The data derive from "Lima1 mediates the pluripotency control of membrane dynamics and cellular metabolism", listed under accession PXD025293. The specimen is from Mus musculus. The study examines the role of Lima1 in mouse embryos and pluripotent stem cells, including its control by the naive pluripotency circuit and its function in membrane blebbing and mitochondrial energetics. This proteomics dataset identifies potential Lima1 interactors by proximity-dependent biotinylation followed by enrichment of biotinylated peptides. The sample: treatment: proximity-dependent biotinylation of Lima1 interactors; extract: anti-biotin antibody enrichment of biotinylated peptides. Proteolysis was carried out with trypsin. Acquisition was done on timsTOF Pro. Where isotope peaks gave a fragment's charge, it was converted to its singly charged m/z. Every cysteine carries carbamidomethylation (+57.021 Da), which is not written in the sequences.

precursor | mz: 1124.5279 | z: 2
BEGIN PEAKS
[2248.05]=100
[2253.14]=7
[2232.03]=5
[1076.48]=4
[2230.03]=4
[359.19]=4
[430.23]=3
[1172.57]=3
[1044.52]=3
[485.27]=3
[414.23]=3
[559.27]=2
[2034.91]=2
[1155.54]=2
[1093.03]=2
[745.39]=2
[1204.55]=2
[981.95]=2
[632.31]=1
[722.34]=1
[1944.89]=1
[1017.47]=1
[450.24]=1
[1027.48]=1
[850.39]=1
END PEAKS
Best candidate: TLAQAM(ox)LNNAQPEQYEAPDK
Confidence: 99%
Modified residues: oxidation on M6
Precursor mass error: -2.9 ppm
Matched intensity: 87%
Backbone bonds with an ion: 13 of 19
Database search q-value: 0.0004
Species: Mus musculus
Observed mass: 2247.041 Da
Residues whose order the peaks leave open: T1-L2, N8-A10, P12-E13, P18-K20
Annotation: p at 2248.05; y9 at 1076.48; y3 at 359.19; y4 at 430.23; b11 at 1172.57; b10 at 1044.52; b5 at 485.27; b4 at 414.23; y5 at 559.27; b11-NH3 at 1155.54; b7 at 745.39; y10 at 1204.55; y17++ at 981.95; b6 at 632.31; y6 at 722.34; y17-H2O at 1944.89; y18++ at 1017.47; b10-NH3 at 1027.48; y7 at 850.39